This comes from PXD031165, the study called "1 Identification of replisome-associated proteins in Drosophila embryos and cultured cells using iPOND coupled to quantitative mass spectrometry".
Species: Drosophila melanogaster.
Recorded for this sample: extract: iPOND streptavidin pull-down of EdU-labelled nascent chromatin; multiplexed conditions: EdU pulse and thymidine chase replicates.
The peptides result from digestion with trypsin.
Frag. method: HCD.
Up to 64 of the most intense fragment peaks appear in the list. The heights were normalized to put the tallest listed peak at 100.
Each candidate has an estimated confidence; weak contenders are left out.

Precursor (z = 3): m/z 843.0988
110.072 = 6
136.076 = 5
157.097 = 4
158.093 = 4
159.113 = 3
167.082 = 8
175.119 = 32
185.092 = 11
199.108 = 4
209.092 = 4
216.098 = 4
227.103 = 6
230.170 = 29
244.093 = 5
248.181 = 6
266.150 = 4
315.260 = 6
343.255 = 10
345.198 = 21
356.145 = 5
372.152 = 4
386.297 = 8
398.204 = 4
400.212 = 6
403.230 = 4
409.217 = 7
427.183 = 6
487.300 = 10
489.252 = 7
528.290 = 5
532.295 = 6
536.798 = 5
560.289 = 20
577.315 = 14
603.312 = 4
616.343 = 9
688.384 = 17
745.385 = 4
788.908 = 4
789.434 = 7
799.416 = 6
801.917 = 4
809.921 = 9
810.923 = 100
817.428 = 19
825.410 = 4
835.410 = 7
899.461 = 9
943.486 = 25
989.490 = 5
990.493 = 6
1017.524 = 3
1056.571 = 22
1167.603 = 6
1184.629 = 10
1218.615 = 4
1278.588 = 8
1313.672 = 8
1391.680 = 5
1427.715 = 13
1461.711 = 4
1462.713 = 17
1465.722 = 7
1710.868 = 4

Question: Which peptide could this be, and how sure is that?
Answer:
* DGSAK(tmt)EPSVNEQLTPEEALQR (99%)

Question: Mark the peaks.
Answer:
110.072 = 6 unknown
136.076 = 5 unknown
157.097 = 4 unknown
158.093 = 4 y1-NH3
159.113 = 3 unknown
167.082 = 8 unknown
175.119 = 32 y1
185.092 = 11 unknown
199.108 = 4 unknown
209.092 = 4 unknown
216.098 = 4 int GSA
227.103 = 6 unknown
230.170 = 29 whole tag
244.093 = 5 unknown
248.181 = 6 unknown
266.150 = 4 unknown
315.260 = 6 unknown
343.255 = 10 unknown
345.198 = 21 unknown
356.145 = 5 int PEE
372.152 = 4 int NEQ
386.297 = 8 unknown
398.204 = 4 int PSVN
400.212 = 6 b6-H2O 2+
403.230 = 4 unknown
409.217 = 7 b6 2+
427.183 = 6 int PEEA
487.300 = 10 y4
489.252 = 7 unknown
528.290 = 5 unknown
532.295 = 6 unknown
536.798 = 5 unknown
560.289 = 20 unknown
577.315 = 14 unknown
603.312 = 4 unknown
616.343 = 9 y5
688.384 = 17 b5
745.385 = 4 y6
788.908 = 4 unknown
789.434 = 7 a6
799.416 = 6 b6-H2O
801.917 = 4 unknown
809.921 = 9 unknown
810.923 = 100 unknown
817.428 = 19 b6
825.410 = 4 y7-NH3
835.410 = 7 unknown
899.461 = 9 unknown
943.486 = 25 y8
989.490 = 5 unknown
990.493 = 6 unknown
1017.524 = 3 unknown
1056.571 = 22 y9
1167.603 = 6 y10-NH3
1184.629 = 10 y10
1218.615 = 4 unknown
1278.588 = 8 unknown
1313.672 = 8 y11
1391.680 = 5 unknown
1427.715 = 13 y12
1461.711 = 4 unknown
1462.713 = 17 unknown
1465.722 = 7 unknown
1710.868 = 4 y15

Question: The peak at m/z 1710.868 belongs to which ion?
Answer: m/z 1710.868 represents y15, namely the last 15 residues (PSVNEQLTPEEALQR), charge 1+.

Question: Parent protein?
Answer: Large ribosomal subunit protein mL41 (mRpL41, Q7JZM8), residues 137 to 157.

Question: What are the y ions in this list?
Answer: y1, y4, y5, y6, y8, y9, y10, y11, y12 and y15.

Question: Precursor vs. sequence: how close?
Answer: The calculated m/z is 843.0994, so the error is -0.7 ppm.